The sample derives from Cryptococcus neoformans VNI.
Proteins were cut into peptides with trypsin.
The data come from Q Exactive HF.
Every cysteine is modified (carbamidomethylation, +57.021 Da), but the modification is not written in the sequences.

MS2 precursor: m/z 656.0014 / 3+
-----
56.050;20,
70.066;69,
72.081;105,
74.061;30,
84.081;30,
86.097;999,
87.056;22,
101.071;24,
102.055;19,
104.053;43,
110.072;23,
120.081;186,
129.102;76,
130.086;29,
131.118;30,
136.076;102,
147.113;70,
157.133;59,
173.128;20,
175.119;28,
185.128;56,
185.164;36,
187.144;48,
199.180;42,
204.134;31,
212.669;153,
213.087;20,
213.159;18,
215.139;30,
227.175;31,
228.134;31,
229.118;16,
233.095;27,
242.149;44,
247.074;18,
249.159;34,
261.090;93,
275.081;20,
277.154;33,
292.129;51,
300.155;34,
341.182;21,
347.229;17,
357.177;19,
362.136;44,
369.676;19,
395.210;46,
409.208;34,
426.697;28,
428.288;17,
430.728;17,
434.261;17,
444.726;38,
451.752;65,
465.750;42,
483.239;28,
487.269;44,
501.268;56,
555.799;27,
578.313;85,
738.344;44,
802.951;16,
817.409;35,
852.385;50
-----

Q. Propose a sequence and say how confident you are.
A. PDKAEYLLAINCGSSSIK, probability 99%

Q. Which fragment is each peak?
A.
Imm-L/I 86.10
Imm-Y 136.08
y6 578.31
y1-H2O 129.10
y1 147.11
Imm-P 70.07
int. LA-CO 157.13
int. LA 185.13
b9²⁺ 501.27
y8 852.39
y7 738.34
int. LL-CO 199.18
b8²⁺ 465.75
b7 817.41
int. YL-CO 249.16
b7²⁺ 409.21
int. YL 277.15
int. IN 228.13
int. LL 227.18
Imm-K-NH3 84.08
y1²⁺ 74.06
y1-NH3 130.09
y8²⁺ 426.70
y9²⁺ 483.24
Imm-N 87.06
b3 341.18
b2 213.09
int. NC 275.08
Imm-E 102.06
y7²⁺ 369.68
y4 434.26
y3 347.23

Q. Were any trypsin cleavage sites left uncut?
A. Yes; the enzyme missed 1, after K3.

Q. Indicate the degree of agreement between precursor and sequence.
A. We calculate m/z 656.0032, so the error is -2.7 ppm.